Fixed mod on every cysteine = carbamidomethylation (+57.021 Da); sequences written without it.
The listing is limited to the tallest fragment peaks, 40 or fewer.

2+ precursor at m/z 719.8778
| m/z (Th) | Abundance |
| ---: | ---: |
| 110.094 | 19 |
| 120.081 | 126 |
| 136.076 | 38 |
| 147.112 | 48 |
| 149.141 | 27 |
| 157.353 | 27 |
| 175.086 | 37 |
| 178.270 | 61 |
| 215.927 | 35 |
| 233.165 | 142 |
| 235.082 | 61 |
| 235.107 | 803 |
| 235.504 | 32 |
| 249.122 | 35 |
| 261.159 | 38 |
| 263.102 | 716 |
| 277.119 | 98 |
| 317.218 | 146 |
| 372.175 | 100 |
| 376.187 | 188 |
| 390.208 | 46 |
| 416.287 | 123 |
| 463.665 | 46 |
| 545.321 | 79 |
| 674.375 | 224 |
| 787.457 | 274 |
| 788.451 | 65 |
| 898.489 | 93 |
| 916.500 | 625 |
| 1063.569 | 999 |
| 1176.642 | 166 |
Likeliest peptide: DFLFEIEEVGIK [99%]
Calculated monoisotopic mass: 1437.7391 Da; Mass error: +1.3 ppm; Backbone bonds with an ion: 8 of 11; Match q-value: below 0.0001; Protein's organism: Staphylococcus aureus; Observed mass: 1437.741 Da; Order taken from the database: D1-F2, G10-I11
Peak labels:
mz,ion
1063.569,y(9)
235.107,a(2)
263.102,b(2)
916.500,y(8)
787.457,y(7)
674.375,y(6)
376.187,b(3)
1176.642,y(10)
317.218,y(3)
233.165,FL-CO internal
120.081,Imm-F
416.287,y(4)
372.175,EIE internal
277.119,FE internal
898.489,y(8)-H2O
147.112,y(1)
261.159,FL internal
249.122,FE-CO internal

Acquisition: The analysed material came from Staphylococcus aureus. Protease: trypsin. Acquisition was done on Orbitrap Fusion Lumos.